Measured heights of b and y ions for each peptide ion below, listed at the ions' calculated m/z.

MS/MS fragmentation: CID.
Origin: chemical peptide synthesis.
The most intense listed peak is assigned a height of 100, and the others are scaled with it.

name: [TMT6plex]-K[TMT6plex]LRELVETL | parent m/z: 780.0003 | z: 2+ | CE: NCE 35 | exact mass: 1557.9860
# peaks
663.929; 100% <b7++>
700.512; 19% <b2>
549.874; 18% <b5++>
714.453; 18% <b8++>
493.332; 16% <b4++>
599.408; 14% <b6++>
587.428; 8% <b1>
972.572; 8% <y8>
859.488; 5% <y7>
1197.808; 4% <b6>
1326.851; 3% <b7>
1098.740; 2% <b5>
430.248; 1% <y7++>
703.387; 1% <y6>
856.613; 1% <b3>
985.656; 1% <b4>
//

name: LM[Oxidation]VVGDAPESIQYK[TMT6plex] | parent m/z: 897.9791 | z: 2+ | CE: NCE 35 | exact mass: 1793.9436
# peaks
1093.609; 100% <y7>
1336.695; 30% <y10>
667.398; 25% <y3>
1164.646; 24% <y8>
702.349; 21% <b7>
867.514; 21% <y5>
376.276; 20% <y1>
539.339; 13% <y2>
1419.682; 12% <b13>
360.195; 11% <b3>
631.312; 11% <b6>
767.919; 11% <y12++>
668.851; 10% <y10++>
459.264; 9% <b4>
718.385; 8% <y11++>
1435.763; 8% <y11>
780.482; 7% <y4>
1128.561; 7% <b11>
1279.673; 7% <y9>
841.437; 5% <y13++>
996.556; 4% <y6>
1256.619; 4% <b12>
547.308; 3% <y7++>
799.402; 3% <b8>
928.444; 3% <b9>
1534.831; 3% <y12>
1015.477; 2% <b10>
261.127; 1% <b2>
516.285; 1% <b5>
582.827; 1% <y8++>
//

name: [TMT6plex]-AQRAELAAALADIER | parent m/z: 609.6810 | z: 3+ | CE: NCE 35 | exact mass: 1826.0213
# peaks
705.899; 100% <b12++>
417.246; 27% <y3>
556.325; 27% <b9++>
826.962; 17% <b14++>
520.806; 15% <b8++>
648.385; 12% <b11++>
762.441; 10% <b13++>
393.227; 9% <b5++>
485.288; 9% <b7++>
716.394; 9% <y6>
532.273; 6% <y4>
603.310; 6% <y5>
787.431; 6% <y7>
449.769; 5% <b6++>
858.468; 5% <y8>
763.918; 4% <y14++>
175.119; 3% <y1>
585.367; 3% <b3>
586.320; 3% <y11++>
612.867; 3% <b10++>
929.505; 3% <y9>
1042.589; 3% <y10>
301.207; 2% <b1>
521.798; 2% <y10++>
785.447; 2% <b5>
1111.642; 2% <b9>
293.187; 1% <b3++>
304.162; 1% <y2>
429.266; 1% <b2>
656.404; 1% <b4>
898.531; 1% <b6>
969.568; 1% <b7>
1040.605; 1% <b8>
//

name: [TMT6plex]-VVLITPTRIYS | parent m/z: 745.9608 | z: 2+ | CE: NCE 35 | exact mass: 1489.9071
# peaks
693.440; 100% <b10++>
1162.683; 83% <y10>
541.391; 79% <b3>
837.446; 64% <y7>
1063.615; 64% <y9>
654.475; 61% <b4>
950.531; 58% <y8>
555.366; 56% <b8++>
428.307; 55% <b2>
736.399; 50% <y6>
329.239; 47% <b1>
755.523; 39% <b5>
611.908; 21% <b9++>
953.623; 5% <b7>
538.298; 3% <y4>
269.113; 2% <y2>
581.845; 2% <y10++>
639.346; 2% <y5>
1109.724; 2% <b8>
1222.808; 2% <b9>
//

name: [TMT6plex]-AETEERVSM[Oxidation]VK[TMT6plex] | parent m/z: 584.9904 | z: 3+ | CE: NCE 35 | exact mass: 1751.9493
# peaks
547.315; 100% <y7++>
660.340; 62% <b4>
662.361; 25% <y9++>
789.383; 25% <b5>
376.276; 12% <y1>
473.246; 12% <b6++>
482.794; 12% <y6++>
//